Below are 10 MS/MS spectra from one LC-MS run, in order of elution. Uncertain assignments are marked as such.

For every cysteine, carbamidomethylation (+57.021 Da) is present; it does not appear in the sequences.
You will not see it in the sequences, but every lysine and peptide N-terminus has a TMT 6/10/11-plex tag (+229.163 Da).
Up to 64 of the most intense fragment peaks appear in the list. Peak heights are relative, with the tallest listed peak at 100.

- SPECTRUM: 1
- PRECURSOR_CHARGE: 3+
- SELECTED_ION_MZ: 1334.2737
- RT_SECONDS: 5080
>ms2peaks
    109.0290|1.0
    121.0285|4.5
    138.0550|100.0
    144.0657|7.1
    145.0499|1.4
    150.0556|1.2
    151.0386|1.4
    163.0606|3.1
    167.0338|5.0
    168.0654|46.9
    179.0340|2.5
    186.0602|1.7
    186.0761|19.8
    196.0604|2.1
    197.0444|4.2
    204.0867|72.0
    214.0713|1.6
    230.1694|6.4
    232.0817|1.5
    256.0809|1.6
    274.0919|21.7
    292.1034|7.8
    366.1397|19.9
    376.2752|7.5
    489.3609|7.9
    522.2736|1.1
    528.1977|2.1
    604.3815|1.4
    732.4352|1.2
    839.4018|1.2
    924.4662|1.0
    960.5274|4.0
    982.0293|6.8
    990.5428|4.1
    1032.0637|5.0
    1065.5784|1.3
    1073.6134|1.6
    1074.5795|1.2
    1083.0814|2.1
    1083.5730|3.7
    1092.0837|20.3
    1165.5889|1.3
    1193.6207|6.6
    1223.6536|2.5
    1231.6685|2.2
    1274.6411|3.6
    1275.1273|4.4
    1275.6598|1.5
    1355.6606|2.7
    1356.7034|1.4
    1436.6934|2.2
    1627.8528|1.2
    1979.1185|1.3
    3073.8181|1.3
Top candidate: YENLSAINNQDIK carrying about 2020 Da of N-glycan of unsettled composition, taking the precursor as the M+1 isotope peak, 0.90
Measured neutral mass: 3999.799 Da
Peaks accounted for: {"y1": 376.2752, "y2": 489.3609, "y3": 604.3815, "y4": 732.4352, "y6": 960.5274, "y7": 1073.6134, "y9": 1231.6685, "b2": 522.2736, "HexNAc fragment oxonium": 138.0550, "HexNAc fragment oxonium": 144.0657, "HexNAc-2H2O oxonium": 168.0654, "HexNAc-H2O oxonium": 186.0761, "HexNAc oxonium": 204.0867, "HexHexNAc oxonium": 366.1397, "Hex2HexNAc oxonium": 528.1977, "Y0²⁺": 990.5428, "Y1²⁺": 1092.0837, "Y2²⁺": 1193.6207, "Y3²⁺": 1274.6411, "Y4²⁺": 1355.6606, "Y5²⁺": 1436.6934, "intact tag": 230.1694}

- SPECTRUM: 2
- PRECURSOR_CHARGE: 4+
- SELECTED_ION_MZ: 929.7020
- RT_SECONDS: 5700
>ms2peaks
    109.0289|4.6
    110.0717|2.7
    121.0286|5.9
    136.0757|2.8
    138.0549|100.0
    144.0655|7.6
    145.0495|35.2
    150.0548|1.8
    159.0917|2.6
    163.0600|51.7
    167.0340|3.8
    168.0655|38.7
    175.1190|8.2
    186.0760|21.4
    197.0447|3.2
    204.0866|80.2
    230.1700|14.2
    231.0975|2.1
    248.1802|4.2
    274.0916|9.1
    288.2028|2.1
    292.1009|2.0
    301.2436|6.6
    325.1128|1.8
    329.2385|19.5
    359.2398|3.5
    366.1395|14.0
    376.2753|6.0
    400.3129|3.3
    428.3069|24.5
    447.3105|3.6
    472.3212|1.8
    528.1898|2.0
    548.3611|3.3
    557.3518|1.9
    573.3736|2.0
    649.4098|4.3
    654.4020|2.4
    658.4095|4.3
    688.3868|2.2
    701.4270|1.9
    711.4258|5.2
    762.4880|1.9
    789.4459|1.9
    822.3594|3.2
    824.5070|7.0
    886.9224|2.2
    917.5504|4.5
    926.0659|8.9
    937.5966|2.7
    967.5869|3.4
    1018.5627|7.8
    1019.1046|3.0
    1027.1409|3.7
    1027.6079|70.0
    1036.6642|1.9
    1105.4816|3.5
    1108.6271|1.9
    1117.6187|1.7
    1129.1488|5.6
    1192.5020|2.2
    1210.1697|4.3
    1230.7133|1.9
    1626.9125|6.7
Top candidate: VVPEGILVNQTLAIR, glycosylated (about 1865 Da of glycan, composition uncertain), 0.90
Measured neutral mass: 3714.779 Da
Peaks accounted for: {"y1": 175.1190, "y2": 288.2028, "y3": 359.2398, "y4": 472.3212, "y5": 573.3736, "y6": 701.4270, "b1": 329.2385, "b2": 428.3069, "b4": 654.4020, "b5": 711.4258, "b6": 824.5070, "b7": 937.5966, "b8": 1036.6642, "a1": 301.2436, "a2": 400.3129, "HexNAc fragment oxonium": 138.0549, "HexNAc fragment oxonium": 144.0655, "HexNAc-2H2O oxonium": 168.0655, "HexNAc-H2O oxonium": 186.0760, "HexNAc oxonium": 204.0866, "HexHexNAc oxonium": 366.1395, "Hex2HexNAc oxonium": 528.1898, "Y0²⁺": 926.0659, "Y2²⁺": 1129.1488, "Y3²⁺": 1210.1697, "intact tag": 230.1700}

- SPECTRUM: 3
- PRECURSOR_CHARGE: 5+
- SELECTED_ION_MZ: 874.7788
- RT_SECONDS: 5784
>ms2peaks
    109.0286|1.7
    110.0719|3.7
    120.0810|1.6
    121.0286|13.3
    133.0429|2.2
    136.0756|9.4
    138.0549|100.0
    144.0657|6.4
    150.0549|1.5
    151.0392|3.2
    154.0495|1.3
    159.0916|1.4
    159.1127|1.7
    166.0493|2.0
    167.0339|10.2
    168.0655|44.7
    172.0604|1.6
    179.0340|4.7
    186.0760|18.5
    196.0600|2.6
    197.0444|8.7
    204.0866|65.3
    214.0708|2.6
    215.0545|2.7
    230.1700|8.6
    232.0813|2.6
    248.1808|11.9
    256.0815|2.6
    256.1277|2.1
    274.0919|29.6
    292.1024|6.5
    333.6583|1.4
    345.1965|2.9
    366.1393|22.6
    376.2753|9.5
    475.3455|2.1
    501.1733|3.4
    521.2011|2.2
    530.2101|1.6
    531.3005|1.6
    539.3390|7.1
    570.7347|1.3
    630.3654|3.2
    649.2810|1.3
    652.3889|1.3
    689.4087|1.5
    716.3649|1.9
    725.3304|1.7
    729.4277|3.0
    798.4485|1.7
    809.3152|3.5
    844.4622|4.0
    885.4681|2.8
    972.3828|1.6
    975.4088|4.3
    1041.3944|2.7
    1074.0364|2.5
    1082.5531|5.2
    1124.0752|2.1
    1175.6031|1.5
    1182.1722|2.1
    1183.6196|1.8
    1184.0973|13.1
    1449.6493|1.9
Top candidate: DVSVVDSAN(HexNAc4Hex5NeuAc2)YSCVYK picked at isotope +1, 0.90
Chemical formula: C173[13C]8H288N26[15N]2O92S; Matched intensity: 74%; Protein's organism: Canis lupus; Measured neutral mass: 4368.858 Da (M+1 peak)
Peaks accounted for: {"y1": 376.2753, "y2": 539.3390, "y5": 885.4681, "b1": 345.1965, "b3": 531.3005, "b4": 630.3654, "b5": 729.4277, "b6": 844.4622, "HexNAc fragment oxonium": 138.0549, "HexNAc fragment oxonium": 144.0657, "HexNAc-2H2O oxonium": 168.0655, "HexNAc-H2O oxonium": 186.0760, "HexNAc oxonium": 204.0866, "NeuAc-H2O oxonium": 274.0919, "NeuAc oxonium": 292.1024, "HexHexNAc oxonium": 366.1393, "Y0²⁺": 1082.5531, "Y1²⁺": 1184.0973, "immonium C(cam)": 133.0429, "immonium Y": 136.0756, "intact tag": 230.1700}

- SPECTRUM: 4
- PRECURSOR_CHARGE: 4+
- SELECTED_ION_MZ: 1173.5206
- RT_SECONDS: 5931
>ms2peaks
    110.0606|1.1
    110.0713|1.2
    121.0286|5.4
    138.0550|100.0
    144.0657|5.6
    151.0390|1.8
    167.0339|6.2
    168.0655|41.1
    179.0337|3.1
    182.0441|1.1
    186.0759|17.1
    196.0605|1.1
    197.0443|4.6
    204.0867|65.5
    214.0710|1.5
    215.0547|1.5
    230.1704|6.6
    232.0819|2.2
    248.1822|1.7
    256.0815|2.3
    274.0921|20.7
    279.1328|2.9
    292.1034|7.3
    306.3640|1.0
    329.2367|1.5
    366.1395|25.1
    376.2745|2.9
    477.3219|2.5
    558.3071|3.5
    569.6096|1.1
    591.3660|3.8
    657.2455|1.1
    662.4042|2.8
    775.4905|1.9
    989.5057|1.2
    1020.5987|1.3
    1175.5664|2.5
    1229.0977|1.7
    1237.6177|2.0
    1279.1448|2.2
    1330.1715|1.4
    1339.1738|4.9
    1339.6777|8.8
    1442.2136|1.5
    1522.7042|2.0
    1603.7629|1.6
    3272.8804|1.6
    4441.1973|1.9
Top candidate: VNDFNCTTSSVSSALANTK with an N-glycan of about 2216 Da, composition not settled, taking the precursor as the M+1 isotope peak, 0.90
Measured neutral mass: 4690.053 Da
Peaks accounted for: {"y1": 376.2745, "y2": 477.3219, "y3": 591.3660, "y4": 662.4042, "y5": 775.4905, "y8": 1020.5987, "b1": 329.2367, "b3": 558.3071, "HexNAc fragment oxonium": 138.0550, "HexNAc fragment oxonium": 144.0657, "HexNAc-2H2O oxonium": 168.0655, "HexNAc-H2O oxonium": 186.0759, "HexNAc oxonium": 204.0867, "HexHexNAc oxonium": 366.1395, "Y0²⁺": 1237.6177, "Y1²⁺": 1339.1738, "intact tag": 230.1704, "Y1²⁺ iso1": 1339.6777}

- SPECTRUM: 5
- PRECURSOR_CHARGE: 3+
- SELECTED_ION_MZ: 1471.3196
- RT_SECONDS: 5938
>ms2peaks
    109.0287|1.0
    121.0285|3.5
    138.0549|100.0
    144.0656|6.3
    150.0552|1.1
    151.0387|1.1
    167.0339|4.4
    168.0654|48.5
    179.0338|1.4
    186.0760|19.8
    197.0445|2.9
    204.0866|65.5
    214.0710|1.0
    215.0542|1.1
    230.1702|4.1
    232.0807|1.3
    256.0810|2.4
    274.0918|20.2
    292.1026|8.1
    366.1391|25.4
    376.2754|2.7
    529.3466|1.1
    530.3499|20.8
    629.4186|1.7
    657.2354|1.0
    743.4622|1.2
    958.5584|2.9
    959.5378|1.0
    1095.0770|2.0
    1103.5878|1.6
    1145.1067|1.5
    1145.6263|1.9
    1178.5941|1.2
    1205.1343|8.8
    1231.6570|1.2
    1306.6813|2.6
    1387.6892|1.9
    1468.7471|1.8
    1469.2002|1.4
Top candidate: N(HexNAc4Hex5NeuAc2)SSLCALCIGSANVPGK picked at isotope +1, 0.90
Chemical formula: C171[13C]8H298N30[15N]2O90S2; Matched intensity: 91%; Measured neutral mass: 4410.937 Da (M+1 peak)
Peaks accounted for: {"y1": 376.2754, "y3": 530.3499, "y4": 629.4186, "y5": 743.4622, "y8": 958.5584, "y10": 1231.6570, "HexNAc fragment oxonium": 138.0549, "HexNAc fragment oxonium": 144.0656, "HexNAc-2H2O oxonium": 168.0654, "HexNAc-H2O oxonium": 186.0760, "HexNAc oxonium": 204.0866, "NeuAc-H2O oxonium": 274.0918, "NeuAc oxonium": 292.1026, "HexHexNAc oxonium": 366.1391, "HexHexNAcNeuAc oxonium": 657.2354, "Y0²⁺": 1103.5878, "Y1²⁺": 1205.1343, "Y3²⁺": 1387.6892, "intact tag": 230.1702}

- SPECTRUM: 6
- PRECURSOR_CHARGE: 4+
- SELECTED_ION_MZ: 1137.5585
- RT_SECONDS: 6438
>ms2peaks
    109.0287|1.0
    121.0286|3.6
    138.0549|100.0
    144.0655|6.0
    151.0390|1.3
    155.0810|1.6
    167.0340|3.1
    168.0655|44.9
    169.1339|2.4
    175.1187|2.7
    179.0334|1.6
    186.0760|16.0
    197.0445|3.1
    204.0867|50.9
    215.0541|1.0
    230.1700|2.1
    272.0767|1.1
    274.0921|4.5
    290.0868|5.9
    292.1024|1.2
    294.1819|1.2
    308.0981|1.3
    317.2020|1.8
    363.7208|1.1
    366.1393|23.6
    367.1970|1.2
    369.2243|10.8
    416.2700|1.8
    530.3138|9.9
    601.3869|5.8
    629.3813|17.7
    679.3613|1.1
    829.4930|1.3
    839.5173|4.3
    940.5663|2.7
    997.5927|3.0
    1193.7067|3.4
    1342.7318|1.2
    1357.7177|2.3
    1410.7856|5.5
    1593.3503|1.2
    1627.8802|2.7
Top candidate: SVNVPITGPVPTSPNVTVFIPPR with an N-glycan of about 1930 Da, composition not settled, 0.90
Measured neutral mass: 4546.205 Da
Peaks accounted for: {"y1": 175.1187, "y3": 369.2243, "y7": 829.4930, "b1": 317.2020, "b2": 416.2700, "b3": 530.3138, "b4": 629.3813, "b6": 839.5173, "b7": 940.5663, "b8": 997.5927, "b10": 1193.7067, "a4": 601.3869, "HexNAc fragment oxonium": 138.0549, "HexNAc fragment oxonium": 144.0655, "HexNAc-2H2O oxonium": 168.0655, "HexNAc-H2O oxonium": 186.0760, "HexNAc oxonium": 204.0867, "NeuGc-H2O oxonium": 290.0868, "NeuGc oxonium": 308.0981, "HexHexNAc oxonium": 366.1393, "Y1²⁺": 1410.7856, "Y3²⁺": 1593.3503, "internal GP": 155.0810, "internal PVP": 294.1819, "intact tag": 230.1700}

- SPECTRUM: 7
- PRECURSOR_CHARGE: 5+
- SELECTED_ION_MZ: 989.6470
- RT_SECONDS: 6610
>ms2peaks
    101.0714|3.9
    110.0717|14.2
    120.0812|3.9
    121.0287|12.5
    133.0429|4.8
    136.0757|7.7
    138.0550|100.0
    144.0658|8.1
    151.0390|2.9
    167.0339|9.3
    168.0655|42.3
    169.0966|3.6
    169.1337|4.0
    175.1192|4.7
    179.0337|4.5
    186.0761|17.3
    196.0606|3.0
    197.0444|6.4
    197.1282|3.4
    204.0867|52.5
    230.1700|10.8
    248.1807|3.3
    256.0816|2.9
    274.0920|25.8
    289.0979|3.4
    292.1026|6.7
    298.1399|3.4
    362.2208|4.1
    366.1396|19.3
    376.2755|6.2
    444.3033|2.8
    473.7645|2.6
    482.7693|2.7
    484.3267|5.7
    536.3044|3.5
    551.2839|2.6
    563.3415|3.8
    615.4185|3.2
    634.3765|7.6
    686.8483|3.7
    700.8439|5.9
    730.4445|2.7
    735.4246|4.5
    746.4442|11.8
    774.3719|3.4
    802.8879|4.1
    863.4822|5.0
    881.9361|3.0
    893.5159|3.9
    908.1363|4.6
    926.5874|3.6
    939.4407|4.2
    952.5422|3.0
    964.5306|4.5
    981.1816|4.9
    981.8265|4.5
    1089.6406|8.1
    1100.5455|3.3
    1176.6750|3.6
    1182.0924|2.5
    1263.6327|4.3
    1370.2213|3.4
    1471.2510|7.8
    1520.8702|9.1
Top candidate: not identified
Measured neutral mass: 4943.199 Da

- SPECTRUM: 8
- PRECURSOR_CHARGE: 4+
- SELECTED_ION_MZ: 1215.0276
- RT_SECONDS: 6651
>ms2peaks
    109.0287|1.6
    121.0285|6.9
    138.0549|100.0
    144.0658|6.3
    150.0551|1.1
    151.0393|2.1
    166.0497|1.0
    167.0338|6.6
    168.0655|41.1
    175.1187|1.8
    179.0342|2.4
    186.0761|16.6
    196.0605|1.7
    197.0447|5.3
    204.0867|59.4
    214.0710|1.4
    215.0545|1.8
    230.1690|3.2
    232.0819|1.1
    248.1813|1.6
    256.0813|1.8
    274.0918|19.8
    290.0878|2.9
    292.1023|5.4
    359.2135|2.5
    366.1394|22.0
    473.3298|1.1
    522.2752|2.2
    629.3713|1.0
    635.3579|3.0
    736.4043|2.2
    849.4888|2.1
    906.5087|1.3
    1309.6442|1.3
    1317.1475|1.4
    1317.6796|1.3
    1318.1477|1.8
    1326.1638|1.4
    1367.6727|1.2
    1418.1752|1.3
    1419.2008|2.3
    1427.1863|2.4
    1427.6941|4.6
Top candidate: no reliable match
Measured neutral mass: 4856.081 Da

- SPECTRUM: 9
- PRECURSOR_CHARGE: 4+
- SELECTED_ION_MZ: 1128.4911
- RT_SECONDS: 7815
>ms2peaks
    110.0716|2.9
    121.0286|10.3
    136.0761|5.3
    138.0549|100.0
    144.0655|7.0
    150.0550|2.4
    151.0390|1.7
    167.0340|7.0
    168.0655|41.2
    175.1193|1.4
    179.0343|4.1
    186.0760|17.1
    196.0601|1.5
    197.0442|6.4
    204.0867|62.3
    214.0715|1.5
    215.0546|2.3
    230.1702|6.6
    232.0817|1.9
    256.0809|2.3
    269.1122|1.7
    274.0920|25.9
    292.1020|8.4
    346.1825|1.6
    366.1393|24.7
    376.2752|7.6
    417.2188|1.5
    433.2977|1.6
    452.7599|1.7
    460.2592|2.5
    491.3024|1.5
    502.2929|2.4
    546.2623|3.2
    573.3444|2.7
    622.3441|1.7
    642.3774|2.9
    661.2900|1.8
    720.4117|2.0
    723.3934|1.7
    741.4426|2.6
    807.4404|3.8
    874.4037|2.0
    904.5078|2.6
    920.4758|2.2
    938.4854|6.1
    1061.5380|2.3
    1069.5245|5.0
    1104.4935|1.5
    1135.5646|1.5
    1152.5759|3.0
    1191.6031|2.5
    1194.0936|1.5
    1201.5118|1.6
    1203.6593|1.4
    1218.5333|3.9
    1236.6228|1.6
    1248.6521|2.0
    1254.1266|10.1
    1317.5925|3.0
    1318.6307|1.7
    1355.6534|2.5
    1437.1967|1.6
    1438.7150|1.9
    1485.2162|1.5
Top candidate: ETLFSMMPGLN(HexNAc4Hex5NeuAc2)MTMDK picked at isotope +2, 0.90
Chemical formula: C178[13C]8H304N26[15N]2O90S4; Matched intensity: 77%; Protein's organism: Canis lupus; Measured neutral mass: 4509.935 Da (M+2 peak)
Peaks accounted for: {"y1": 376.2752, "y2": 491.3024, "y3": 622.3441, "y4": 723.3934, "b2": 460.2592, "b3": 573.3444, "b4": 720.4117, "b5": 807.4404, "b6": 938.4854, "b7": 1069.5245, "b6-H2O": 920.4758, "HexNAc fragment oxonium": 138.0549, "HexNAc fragment oxonium": 144.0655, "HexNAc-2H2O oxonium": 168.0655, "HexNAc-H2O oxonium": 186.0760, "HexNAc oxonium": 204.0867, "NeuAc-H2O oxonium": 274.0920, "NeuAc oxonium": 292.1020, "HexHexNAc oxonium": 366.1393, "Y0²⁺": 1152.5759, "Y1²⁺": 1254.1266, "Y2²⁺": 1355.6534, "intact tag": 230.1702}

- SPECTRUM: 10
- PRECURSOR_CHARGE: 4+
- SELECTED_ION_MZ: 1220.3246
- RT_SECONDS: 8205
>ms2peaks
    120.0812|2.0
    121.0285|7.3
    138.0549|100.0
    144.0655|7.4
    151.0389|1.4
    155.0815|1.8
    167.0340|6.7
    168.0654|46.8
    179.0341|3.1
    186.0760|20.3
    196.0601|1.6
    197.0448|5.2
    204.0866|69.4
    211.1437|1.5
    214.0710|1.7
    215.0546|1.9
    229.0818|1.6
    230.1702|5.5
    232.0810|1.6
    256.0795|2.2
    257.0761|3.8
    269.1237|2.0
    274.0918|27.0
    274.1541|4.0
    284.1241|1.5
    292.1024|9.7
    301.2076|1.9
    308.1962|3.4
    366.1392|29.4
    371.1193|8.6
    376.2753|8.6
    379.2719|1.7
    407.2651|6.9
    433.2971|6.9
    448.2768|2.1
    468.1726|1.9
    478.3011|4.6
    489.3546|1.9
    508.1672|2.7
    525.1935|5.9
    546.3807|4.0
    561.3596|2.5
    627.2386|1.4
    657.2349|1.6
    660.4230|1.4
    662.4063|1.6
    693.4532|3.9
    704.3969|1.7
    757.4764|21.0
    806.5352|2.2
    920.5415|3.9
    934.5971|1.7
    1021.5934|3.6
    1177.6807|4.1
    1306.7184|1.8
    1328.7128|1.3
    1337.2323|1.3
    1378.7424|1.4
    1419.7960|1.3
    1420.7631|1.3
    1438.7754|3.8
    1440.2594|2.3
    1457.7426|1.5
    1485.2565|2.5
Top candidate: AFITN(HexNAc4Hex5NeuAc2)FSMIIEGVTYPGNIK, 0.90
Chemical formula: C203[13C]8H335N31[15N]2O94S; Matched intensity: 77%; Protein's organism: Canis lupus; Measured neutral mass: 4877.269 Da
Peaks accounted for: {"y1": 376.2753, "y2": 489.3546, "y4": 660.4230, "y5": 757.4764, "y6": 920.5415, "y7": 1021.5934, "y9": 1177.6807, "y10": 1306.7184, "y11": 1419.7960, "b1": 301.2076, "b2": 448.2768, "b3": 561.3596, "b4": 662.4063, "HexNAc fragment oxonium": 138.0549, "HexNAc fragment oxonium": 144.0655, "HexNAc-2H2O oxonium": 168.0654, "HexNAc-H2O oxonium": 186.0760, "HexNAc oxonium": 204.0866, "NeuAc-H2O oxonium": 274.0918, "NeuAc oxonium": 292.1024, "HexHexNAc oxonium": 366.1392, "HexHexNAcNeuAc oxonium": 657.2349, "Y0²⁺": 1337.2323, "Y1²⁺": 1438.7754, "internal PG": 155.0815, "internal PGN": 269.1237, "immonium F": 120.0812, "intact tag": 230.1702}

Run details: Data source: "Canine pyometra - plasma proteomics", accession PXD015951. Origin (species): Canis lupus familiaris. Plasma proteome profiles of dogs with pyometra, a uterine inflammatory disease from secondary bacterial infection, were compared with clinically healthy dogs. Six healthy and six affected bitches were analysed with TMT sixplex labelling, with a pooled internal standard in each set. Proteolysis: trypsin. Measurements were performed with Q Exactive Plus as the instrument.